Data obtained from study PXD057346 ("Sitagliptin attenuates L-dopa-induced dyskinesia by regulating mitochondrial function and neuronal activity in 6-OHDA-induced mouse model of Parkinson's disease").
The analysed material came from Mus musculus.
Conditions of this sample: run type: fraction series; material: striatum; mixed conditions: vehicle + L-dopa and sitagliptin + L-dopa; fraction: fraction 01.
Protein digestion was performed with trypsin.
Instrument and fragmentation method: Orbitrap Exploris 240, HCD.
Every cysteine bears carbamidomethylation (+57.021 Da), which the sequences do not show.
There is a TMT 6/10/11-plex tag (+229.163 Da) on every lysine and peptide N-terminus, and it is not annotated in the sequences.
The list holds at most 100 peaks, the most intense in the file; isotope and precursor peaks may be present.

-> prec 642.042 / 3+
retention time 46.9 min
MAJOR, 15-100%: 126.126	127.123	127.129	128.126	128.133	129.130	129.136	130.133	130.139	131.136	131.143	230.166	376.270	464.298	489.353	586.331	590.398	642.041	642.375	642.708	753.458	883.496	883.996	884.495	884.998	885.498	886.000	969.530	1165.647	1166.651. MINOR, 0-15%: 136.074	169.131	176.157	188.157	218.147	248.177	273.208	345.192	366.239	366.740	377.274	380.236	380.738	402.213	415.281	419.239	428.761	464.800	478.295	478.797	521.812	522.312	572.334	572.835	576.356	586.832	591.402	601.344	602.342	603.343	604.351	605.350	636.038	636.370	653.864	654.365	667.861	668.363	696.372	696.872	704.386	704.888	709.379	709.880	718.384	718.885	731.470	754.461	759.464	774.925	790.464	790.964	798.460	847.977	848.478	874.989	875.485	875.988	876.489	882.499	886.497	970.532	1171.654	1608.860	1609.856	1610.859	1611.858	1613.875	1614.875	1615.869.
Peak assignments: 376.270 is y1; 489.353 is y2; 590.398 is y3; 753.458 is y4; 882.499 is y5; 969.530 is y6; 1165.647 is y8; 790.464 is y10^2; 345.192 is b1; 402.213 is b2; 759.464 is b3; 380.236 is b3^2; 428.761 is b4^2; 478.295 is b5^2; 521.812 is b6^2; 1171.654 is b7; 586.331 is b7^2; 667.861 is b8^2; 718.384 is b9^2; 774.925 is b10^2; 709.379 is b9-H2O^2; 731.470 is a3; 636.038 is parent-H2O^3; 642.041 is parent^3; 415.281 is GK internal; 136.074 is Y immonium; 230.166 is cleaved tag; 126.126 is tag reporter; 127.123 is tag reporter; 127.129 is tag reporter; 128.126 is tag reporter; 128.133 is tag reporter; 129.130 is tag reporter; 129.136 is tag reporter; 130.133 is tag reporter; 130.139 is tag reporter; 131.136 is tag reporter; 131.143 is tag reporter; 377.274 is y1 isotope; 380.738 is b3^2 isotope; 478.797 is b5^2 isotope; 522.312 is b6^2 isotope; 586.832 is b7^2 isotope; 591.402 is y3 isotope; 636.370 is parent-H2O^3 isotope; 642.375 is parent^3 isotope; 642.708 is parent^3 2nd isotope; 668.363 is b8^2 isotope; 709.880 is b9-H2O^2 isotope; 718.885 is b9^2 isotope; 754.461 is y4 isotope; 790.964 is y10^2 isotope; 970.532 is y6 isotope; 1166.651 is y8 isotope
Ranked matches:
1. DGKPVSEYTIK	high, 99%
Chemical formula: C79[13C]12H149N16[15N]3O25
Monoisotopic mass: 1923.1286 Da
From protein: Biorientation of chromosomes in cell division protein 1-like 1 (Bod1l, E9Q6J5)
Position in protein: 800-810
Precursor neutral mass: 1923.104 Da
Residues whose order the peaks leave open: none